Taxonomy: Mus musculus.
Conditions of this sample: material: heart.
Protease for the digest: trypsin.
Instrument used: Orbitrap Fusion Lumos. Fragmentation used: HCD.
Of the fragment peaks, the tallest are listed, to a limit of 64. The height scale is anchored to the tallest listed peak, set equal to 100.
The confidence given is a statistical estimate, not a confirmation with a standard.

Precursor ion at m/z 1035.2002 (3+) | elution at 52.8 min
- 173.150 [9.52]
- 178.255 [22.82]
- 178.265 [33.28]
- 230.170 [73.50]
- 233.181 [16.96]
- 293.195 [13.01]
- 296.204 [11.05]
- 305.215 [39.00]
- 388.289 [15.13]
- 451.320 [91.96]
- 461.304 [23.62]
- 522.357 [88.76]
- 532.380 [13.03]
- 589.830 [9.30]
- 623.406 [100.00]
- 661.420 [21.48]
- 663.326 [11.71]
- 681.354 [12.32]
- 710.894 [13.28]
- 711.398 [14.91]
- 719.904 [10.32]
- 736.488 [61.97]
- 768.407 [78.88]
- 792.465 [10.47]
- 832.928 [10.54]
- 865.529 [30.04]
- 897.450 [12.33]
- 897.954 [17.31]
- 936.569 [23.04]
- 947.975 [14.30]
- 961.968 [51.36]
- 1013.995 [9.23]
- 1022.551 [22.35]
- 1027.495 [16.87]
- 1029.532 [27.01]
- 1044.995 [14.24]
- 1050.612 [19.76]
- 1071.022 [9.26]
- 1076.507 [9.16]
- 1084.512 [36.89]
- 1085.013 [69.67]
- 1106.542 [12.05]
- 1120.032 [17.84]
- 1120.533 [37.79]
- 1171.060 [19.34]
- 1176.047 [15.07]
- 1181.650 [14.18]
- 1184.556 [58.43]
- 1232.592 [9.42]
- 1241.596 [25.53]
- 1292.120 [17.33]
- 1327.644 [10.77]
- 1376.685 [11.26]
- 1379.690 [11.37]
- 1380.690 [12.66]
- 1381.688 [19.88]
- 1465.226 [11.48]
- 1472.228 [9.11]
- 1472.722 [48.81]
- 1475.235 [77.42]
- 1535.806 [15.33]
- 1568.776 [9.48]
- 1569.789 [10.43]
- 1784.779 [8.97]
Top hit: VK(tmtpro)EMTERLEDEEEMNAELTAK(tmtpro), 98%
Chemical formula: C118[13C]14H221N29[15N]4O47S2; Calculated mass: 3102.5710 Da; Precursor error: +2.5 ppm; Matched intensity: 64%; Bond coverage: 17 of 20; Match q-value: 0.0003; Observed mass: 3102.579 Da
Interpreted peaks:
451.320,y1
522.357,y2
623.406,y3
736.488,y4
865.529,y5
936.569,y6
1050.612,y7
1181.650,y8
1568.776,y11
532.380,b2
661.420,b3
792.465,b4
1022.551,b6
589.830,b7²⁺
710.894,b9²⁺
1535.806,b10
768.407,b10²⁺
832.928,b11²⁺
897.450,b12²⁺
961.968,b13²⁺
1027.495,b14²⁺
1084.512,b15²⁺
1120.032,b16²⁺
1184.556,b17²⁺
1176.047,b17-NH3²⁺
1232.592,b18-NH3²⁺
1029.532,p-NH3³⁺
305.215,cleaved tag
711.398,b9²⁺ 13C
897.954,b12²⁺ 13C
1085.013,b15²⁺ 13C
1120.533,b16²⁺ 13C
1569.789,y11 13C